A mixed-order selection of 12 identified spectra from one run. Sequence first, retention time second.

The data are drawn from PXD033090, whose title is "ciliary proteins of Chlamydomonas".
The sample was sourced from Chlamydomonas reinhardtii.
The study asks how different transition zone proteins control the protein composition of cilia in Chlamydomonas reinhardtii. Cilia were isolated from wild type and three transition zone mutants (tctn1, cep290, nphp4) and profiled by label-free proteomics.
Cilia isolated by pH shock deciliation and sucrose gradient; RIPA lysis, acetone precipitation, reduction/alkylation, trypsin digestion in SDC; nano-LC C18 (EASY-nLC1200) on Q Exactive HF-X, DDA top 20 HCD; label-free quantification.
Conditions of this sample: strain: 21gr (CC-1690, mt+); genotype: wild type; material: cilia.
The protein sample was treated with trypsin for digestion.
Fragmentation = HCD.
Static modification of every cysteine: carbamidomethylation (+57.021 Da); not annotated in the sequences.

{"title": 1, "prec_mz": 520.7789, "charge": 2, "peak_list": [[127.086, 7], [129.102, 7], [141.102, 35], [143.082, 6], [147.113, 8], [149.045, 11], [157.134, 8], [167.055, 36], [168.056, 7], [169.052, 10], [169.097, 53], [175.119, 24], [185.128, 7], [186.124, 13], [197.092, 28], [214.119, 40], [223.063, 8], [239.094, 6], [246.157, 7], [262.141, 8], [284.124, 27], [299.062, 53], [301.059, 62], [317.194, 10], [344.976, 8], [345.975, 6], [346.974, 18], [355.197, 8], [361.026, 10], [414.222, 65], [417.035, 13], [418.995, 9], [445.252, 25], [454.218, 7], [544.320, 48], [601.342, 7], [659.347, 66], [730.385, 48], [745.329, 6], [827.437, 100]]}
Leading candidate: VNPADVQAAR
Conf.: near certain, 99%
Assignments: int. PA-CO 141.10, int. AA 143.08, int. PA 169.10, y1 175.12, a2 186.12, b2-NH3 197.09, b2 214.12, y2 246.16, int. PAD 284.12, y3 317.19, y8^2+ 414.22, y4 445.25, y5 544.32, y6 659.35, y7 730.39, y8 827.44
Recorded at 12.3 min

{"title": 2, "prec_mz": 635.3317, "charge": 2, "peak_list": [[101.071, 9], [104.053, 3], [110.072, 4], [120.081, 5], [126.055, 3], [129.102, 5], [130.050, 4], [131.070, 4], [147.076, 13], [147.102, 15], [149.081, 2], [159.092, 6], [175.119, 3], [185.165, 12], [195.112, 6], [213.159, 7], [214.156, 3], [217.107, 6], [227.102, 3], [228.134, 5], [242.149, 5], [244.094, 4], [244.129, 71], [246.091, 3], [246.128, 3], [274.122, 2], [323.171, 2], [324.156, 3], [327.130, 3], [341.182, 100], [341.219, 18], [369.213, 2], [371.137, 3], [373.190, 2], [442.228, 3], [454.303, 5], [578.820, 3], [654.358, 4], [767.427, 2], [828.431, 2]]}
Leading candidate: LVQLMNETPPQ
Conf.: near certain, 99%
Assignments: imm Q 101.07, imm M 104.05, y1-NH3 130.05, y1 147.08, a2 185.17, int. PP 195.11, b2 213.16, int. QL-CO 214.16, y2-NH3 227.10, int. VQ 228.13, int. QL 242.15, int. NE 244.09, y2 244.13, int. MN 246.09, y3-H2O 323.17, y3-NH3 324.16, y3 341.18, b3 341.22, int. QLM 373.19, y4 442.23, b4 454.30, b7 828.43
Recorded at 94.1 min

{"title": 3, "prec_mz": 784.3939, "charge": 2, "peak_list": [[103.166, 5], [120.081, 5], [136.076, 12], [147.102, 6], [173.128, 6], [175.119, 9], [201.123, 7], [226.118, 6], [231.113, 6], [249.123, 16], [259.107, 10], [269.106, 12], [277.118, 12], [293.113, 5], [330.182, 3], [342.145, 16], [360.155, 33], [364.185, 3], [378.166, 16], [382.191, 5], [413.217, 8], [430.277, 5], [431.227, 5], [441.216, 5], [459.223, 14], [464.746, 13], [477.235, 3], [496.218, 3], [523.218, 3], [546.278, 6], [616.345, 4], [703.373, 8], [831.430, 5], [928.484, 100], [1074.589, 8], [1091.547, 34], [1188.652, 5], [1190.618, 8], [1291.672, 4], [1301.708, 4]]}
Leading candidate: EFTVYPQSGELAAR
Conf.: near certain, 99%
Assignments: imm F 120.08, imm Y 136.08, int. TV-CO 173.13, y1 175.12, int. TV 201.12, int. PQ 226.12, a2 249.12, b2-H2O 259.11, b2 277.12, b3-H2O 360.16, int. TVY 364.19, b3 378.17, y4 430.28, b4-H2O 459.22, y9^2+ 464.75, b4 477.24, y10^2+ 546.28, y6 616.35, y7 703.37, y8 831.43, y9 928.48, y10 1091.55, y11 1190.62, y12 1291.67
Recorded at 93.9 min

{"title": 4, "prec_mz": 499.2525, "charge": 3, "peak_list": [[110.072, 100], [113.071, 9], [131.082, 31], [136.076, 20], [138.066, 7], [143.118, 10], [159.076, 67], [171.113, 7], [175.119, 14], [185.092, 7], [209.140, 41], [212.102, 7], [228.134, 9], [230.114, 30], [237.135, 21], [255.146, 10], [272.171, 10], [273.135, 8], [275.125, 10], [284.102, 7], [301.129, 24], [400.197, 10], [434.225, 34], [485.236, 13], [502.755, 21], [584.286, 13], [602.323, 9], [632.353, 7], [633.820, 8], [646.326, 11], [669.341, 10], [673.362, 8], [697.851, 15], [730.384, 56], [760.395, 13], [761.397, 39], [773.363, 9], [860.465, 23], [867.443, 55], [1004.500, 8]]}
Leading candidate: TGAVYHHGATQTPR
Conf.: near certain, 99%
Assignments: imm H 110.07, a2 131.08, imm Y 136.08, int. AV-CO 143.12, b2 159.08, int. AV 171.11, y1 175.12, b3-H2O 212.10, int. GAV 228.13, b3 230.11, y2-NH3 255.15, y2 272.17, int. YH-CO 273.14, int. HH 275.13, int. YH 301.13, int. VYH 400.20, y8^2+ 434.23, y9^2+ 502.76, y10^2+ 584.29, y5 602.32, y11^2+ 633.82, y12^2+ 669.34, y6 673.36, y13^2+ 697.85, y7 730.38, y8 867.44, y9 1004.50
Recorded at 5.4 min

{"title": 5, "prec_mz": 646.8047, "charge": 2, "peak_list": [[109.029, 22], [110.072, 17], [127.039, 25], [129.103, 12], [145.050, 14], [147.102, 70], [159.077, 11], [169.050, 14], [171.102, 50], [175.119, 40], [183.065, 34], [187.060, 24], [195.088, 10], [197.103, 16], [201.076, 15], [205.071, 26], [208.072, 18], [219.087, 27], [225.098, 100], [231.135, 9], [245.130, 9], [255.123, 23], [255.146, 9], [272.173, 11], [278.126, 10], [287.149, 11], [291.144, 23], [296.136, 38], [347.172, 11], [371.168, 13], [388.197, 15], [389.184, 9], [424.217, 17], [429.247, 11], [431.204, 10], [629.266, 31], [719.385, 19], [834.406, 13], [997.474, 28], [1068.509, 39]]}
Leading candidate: SHAYDVYGQPR
Conf.: near certain, 99%
Assignments: imm H 110.07, y1 175.12, a2 197.10, b2 225.10, y2-NH3 255.15, y2 272.17, b3-H2O 278.13, b3 296.14, y6 719.39, y7 834.41, y8 997.47, y9 1068.51
Recorded at 12.8 min

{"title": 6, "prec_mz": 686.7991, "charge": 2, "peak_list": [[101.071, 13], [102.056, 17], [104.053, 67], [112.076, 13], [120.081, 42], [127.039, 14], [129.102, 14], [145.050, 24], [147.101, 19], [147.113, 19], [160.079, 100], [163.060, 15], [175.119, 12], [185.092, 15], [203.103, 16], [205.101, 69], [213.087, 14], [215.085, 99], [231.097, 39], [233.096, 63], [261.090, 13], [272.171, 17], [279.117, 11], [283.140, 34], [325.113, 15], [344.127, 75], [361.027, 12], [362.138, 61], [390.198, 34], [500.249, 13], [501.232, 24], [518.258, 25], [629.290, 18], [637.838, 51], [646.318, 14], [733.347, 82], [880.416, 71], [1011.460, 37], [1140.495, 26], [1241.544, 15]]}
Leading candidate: MTEMFSQQNEK
Conf.: near certain, 99%
Assignments: imm Q 101.07, imm E 102.06, imm M 104.05, imm F 120.08, y1-H2O 129.10, y1 147.11, int. TE-CO 203.10, a2 205.10, int. TE-H2O 213.09, b2-H2O 215.09, int. TE 231.10, b2 233.10, int. EM 261.09, int. MF 279.12, b3-H2O 344.13, b3 362.14, y3 390.20, y4-H2O 500.25, y4-NH3 501.23, y4 518.26, y5-NH3 629.29, y5 646.32, y6 733.35, y7 880.42, y8 1011.46, y9 1140.50, y10 1241.54
Recorded at 26.2 min

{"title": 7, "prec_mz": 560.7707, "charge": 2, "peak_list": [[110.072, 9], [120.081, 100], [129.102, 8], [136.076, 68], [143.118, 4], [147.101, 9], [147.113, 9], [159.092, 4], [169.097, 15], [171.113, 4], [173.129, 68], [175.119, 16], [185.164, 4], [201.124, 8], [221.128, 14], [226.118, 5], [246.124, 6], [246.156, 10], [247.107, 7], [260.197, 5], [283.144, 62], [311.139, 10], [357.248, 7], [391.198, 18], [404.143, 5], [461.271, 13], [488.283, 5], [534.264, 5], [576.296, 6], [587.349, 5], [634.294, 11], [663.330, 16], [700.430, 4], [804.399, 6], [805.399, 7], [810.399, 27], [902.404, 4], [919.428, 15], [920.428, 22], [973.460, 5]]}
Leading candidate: FYFSDGGSIK
Conf.: near certain, 99%
Assignments: imm F 120.08, y1-H2O 129.10, imm Y 136.08, y1 147.11, int. SI-CO 173.13, int. SI 201.12, y2 260.20, a2 283.14, b2 311.14, y5 461.27, y6 576.30, y7 663.33, y8 810.40, y9 973.46
Recorded at 70.0 min

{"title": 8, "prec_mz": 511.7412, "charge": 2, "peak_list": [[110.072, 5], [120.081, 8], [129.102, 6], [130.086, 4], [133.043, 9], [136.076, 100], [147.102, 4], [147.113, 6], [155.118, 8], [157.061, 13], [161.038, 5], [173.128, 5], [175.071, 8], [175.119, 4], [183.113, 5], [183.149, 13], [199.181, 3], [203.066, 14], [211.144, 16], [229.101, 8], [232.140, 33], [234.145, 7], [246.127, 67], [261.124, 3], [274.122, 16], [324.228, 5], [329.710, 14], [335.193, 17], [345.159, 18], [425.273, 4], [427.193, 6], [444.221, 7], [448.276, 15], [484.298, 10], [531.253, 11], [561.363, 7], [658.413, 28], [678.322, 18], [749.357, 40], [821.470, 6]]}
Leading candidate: CLAFSPDGR
Conf.: near certain, 99%
Assignments: imm F 120.08, a1 133.04, y1 175.12, y2 232.14, a2 246.13, b2 274.12, b3 345.16, y4-NH3 427.19, y4 444.22, y5 531.25, y6 678.32, y7 749.36
Likely co-fragmented peptide: SDYPIITSK (2+), giving y1 147.11, b2 203.07, y2 234.15, y3 335.19, y4 448.28, y5 561.36, y6 658.41
Recorded at 39.1 min

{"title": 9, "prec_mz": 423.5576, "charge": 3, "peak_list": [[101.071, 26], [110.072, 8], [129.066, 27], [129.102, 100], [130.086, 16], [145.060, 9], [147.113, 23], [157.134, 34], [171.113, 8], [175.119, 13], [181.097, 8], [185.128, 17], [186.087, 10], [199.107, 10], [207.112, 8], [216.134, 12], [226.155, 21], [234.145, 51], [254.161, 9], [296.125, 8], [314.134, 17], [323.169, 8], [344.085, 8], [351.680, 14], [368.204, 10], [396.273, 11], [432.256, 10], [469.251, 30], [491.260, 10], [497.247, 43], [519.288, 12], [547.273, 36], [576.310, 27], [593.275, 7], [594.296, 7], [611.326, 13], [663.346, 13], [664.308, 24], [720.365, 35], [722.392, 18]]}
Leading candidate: RPNEPKPTDSK
Conf.: near certain, 99%
Assignments: y1-H2O 129.10, y1-NH3 130.09, y1 147.11, y2-H2O 216.13, y2 234.15, b2 254.16, int. PTD-H2O 296.13, int. PTD 314.13, b3 368.20, a4 469.25, b4 497.25, y5 547.27, b5 594.30, int. PNEPKP 663.35, b6 722.39
Recorded at 4.0 min

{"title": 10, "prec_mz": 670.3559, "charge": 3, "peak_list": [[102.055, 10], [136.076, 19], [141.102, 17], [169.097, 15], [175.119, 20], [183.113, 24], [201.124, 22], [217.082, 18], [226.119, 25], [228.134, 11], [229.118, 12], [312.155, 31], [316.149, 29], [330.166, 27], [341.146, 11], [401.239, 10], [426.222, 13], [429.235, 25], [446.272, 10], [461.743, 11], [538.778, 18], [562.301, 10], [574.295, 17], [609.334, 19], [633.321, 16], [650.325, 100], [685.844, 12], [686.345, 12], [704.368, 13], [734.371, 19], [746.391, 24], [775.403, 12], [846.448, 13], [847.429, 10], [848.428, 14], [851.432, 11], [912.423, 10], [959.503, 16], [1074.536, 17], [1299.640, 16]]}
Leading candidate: LSEVLPAPQDNVHYSALR
Conf.: near certain, 99%
Assignments: imm E 102.06, imm Y 136.08, int. PA-CO 141.10, int. PA 169.10, y1 175.12, b2-H2O 183.11, b2 201.12, int. SE 217.08, int. PQ 226.12, int. EV 229.12, b3-H2O 312.16, int. SEV 316.15, b3 330.17, int. PQD 341.15, a4 401.24, b4 429.24, y4 446.27, y5 609.33, y11^2+ 650.33, y12^2+ 685.84, y12^2+ M+1 686.35, y13^2+ 734.37, y6 746.39, y8 959.50, y9 1074.54, y11 1299.64
Recorded at 103.8 min

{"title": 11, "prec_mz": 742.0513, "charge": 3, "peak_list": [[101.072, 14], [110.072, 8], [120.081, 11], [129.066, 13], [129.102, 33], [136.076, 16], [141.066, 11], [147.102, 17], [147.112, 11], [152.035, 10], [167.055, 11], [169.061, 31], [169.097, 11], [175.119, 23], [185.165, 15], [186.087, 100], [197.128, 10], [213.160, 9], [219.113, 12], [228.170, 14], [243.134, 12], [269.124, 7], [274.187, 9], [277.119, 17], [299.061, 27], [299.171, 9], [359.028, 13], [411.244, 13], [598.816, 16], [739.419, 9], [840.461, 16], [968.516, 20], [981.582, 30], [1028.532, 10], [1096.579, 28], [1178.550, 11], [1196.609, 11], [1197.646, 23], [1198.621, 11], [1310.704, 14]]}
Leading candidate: GQLEGTQEALTGAQTSLQHVR
Conf.: near certain, 99%
Assignments: imm Q 101.07, imm H 110.07, int. GA 129.07, b2-NH3 169.06, y1 175.12, b2 186.09, int. LE 243.13, y2 274.19, b3 299.17, y3 411.24, y6 739.42, y7 840.46, y8 968.52, y10 1096.58, y11 1197.65, y12 1310.70
Recorded at 96.5 min

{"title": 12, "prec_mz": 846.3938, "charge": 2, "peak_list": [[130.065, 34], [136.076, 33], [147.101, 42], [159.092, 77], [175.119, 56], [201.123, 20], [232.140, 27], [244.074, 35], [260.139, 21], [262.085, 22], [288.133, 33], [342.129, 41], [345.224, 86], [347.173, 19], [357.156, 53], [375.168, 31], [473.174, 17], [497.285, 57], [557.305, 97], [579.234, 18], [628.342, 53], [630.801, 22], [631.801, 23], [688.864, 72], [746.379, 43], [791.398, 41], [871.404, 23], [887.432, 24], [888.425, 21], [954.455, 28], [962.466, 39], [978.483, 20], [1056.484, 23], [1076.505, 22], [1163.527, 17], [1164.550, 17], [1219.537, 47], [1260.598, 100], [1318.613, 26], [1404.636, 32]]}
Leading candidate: WTGSPSNGNYAPDLGR
Conf.: near certain, 98%
Assignments: imm Y 136.08, imm W 159.09, y1 175.12, y2 232.14, a2 260.14, b2 288.13, y3 345.22, y5 557.31, y6 628.34, y12^2+ 630.80, y7 791.40, y8-H2O 887.43, y8-NH3 888.43, y9 962.47, y10 1076.51, y11 1163.53, y12 1260.60, y14 1404.64
Recorded at 69.1 min